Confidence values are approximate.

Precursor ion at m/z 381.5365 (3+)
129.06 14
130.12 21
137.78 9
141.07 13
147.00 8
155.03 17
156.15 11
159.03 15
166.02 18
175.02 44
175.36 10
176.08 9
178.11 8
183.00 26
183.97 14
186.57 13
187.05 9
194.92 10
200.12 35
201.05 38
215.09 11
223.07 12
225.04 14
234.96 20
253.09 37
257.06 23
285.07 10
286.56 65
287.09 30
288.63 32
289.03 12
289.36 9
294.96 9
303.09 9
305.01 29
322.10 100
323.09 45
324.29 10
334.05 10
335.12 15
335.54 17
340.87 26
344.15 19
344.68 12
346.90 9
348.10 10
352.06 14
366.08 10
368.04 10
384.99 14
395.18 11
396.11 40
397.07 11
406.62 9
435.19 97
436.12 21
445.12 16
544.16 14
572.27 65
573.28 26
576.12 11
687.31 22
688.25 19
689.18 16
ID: NLEVDHIFR
Confidence in the match: high
Also possible: none found
Calculated monoisotopic mass: 1141.5880 Da | Precursor mass error: -0.3 ppm | Matched intensity: 34% | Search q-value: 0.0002 | From protein: Glyoxalase-like domain-containing protein (Tery_3671, Q10YE2) | Location: 4-12 | Protein's organism: Trichodesmium erythraeum
Annotation:
- y1 +R, 175.02
- y2 +F, 322.10
- y3 +I, 435.19
- y4 +H, 572.27
- y4^2, 287.09
- y5 +D, 687.31
- y5^2, 344.15
- a2, 200.12
- y3 isotope, 436.12
- y4 isotope, 573.28

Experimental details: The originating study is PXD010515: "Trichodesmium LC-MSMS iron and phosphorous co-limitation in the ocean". Sample origin: Trichodesmium erythraeum IMS101. The peptides come from proteins digested with trypsin. Mass spectrometer: Orbitrap Fusion. The fragment scans are low resolution (about ±0.5 m/z).